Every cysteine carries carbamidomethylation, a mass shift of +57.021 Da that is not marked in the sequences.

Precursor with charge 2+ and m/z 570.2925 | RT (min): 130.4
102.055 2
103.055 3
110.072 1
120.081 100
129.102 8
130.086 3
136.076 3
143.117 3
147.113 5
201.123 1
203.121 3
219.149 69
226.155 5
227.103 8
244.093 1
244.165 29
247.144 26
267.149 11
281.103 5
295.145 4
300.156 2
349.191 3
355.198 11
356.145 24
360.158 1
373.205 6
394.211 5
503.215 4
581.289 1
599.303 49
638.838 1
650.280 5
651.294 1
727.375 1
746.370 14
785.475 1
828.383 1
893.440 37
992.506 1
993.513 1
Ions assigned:
147.11 → y1+
244.17 → y2+
373.21 → y3+
599.30 → y5+
300.16 → y5++
746.37 → y6+
893.44 → y7+
992.51 → y8+
247.14 → b2+
394.21 → b3+
129.10 → y1-H2O+
130.09 → y1-NH3+
226.16 → y2-H2O+
355.20 → y3-H2O+
581.29 → y5-H2O+
219.15 → a2+
227.10 → int(PE)
267.15 → int(FF-CO)
295.15 → int(FF)
356.15 → int(PEE)
503.22 → int(FPEE)
102.06 → Imm-E
120.08 → Imm-F
993.51 → y8+ isotope
Likeliest peptide: FVFFPEEPK
Est. probability: 0.99
Molecular formula: C58H78N10O14; Calculated mass: 1138.5699 Da; Precursor error: +0.5 ppm; Matched intensity: 92%; Protein: DNA-directed RNA polymerases I, II, and III subunit RPABC1 (POLR2E, P19388); Order not shown by the fragments: P5-E6

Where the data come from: Organism: Homo sapiens. Sample conditions: method: Q Exactive, LC-MS/MS. The experiment used HCD for fragmentation.